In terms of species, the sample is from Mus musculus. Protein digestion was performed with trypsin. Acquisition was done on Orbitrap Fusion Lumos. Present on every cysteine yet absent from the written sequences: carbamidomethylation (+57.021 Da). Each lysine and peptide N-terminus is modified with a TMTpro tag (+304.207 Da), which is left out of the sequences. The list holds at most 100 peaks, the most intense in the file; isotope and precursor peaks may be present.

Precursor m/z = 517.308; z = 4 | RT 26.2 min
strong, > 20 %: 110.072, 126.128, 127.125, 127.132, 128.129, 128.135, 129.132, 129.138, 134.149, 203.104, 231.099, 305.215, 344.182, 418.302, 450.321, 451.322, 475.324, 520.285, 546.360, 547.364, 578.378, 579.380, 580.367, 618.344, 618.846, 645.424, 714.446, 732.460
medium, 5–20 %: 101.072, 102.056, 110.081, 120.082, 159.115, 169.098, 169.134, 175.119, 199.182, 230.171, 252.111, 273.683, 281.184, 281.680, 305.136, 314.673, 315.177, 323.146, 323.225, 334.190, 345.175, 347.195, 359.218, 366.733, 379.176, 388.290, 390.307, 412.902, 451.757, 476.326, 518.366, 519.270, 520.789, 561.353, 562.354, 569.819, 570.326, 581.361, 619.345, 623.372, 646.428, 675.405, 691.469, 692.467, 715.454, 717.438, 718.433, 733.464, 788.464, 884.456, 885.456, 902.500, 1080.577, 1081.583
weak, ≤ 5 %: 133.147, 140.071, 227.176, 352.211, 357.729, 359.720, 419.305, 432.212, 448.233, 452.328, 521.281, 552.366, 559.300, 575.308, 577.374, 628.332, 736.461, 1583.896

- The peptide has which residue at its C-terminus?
  It is lysine (K).

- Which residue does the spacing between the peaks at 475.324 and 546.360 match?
  The separation is 71.036, consistent with alanine (A) at residue mass 71.037.

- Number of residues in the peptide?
  14 residues in total.

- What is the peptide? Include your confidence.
  IGAVSVPVHNAHEK - confident, 99%

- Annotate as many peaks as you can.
  y1 451.32, y2 580.37, y3 717.44, y3++ 359.22, y4 788.46, y5 902.50, y5++ 451.76, y6++ 520.29, y6+++ 347.20, y7++ 569.82, y8++ 618.34, b1 418.30, b2 475.32, b3 546.36, b4 645.42, b5 732.46, b11++ 675.41, y2-H2O 562.35, y2-H2O++ 281.68, b5-H2O 714.45, a1 390.31, internal HN 252.11, internal HNA 323.15, internal PVH 334.19, internal PVHN 448.23, internal PVHNA 519.27, imm E 102.06, imm H 110.07, intact tag 305.22, tag reporter 126.13, tag reporter 127.13, tag reporter 127.13, tag reporter 128.13, tag reporter 128.14, tag reporter 129.13, tag reporter 129.14, tag reporter 133.15, tag reporter 134.15, y3++ isotope 359.72, b1 isotope 419.31, y1 isotope 452.33, b2 isotope 476.33, y6++ isotope 520.79, b3 isotope 547.36, y7++ isotope 570.33, y8++ isotope 618.85, y8++ 2nd isotope 619.35, b4 isotope 646.43, b5-H2O isotope 715.45, b5 isotope 733.46

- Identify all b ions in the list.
  b1, b2, b3, b4, b5 and b11.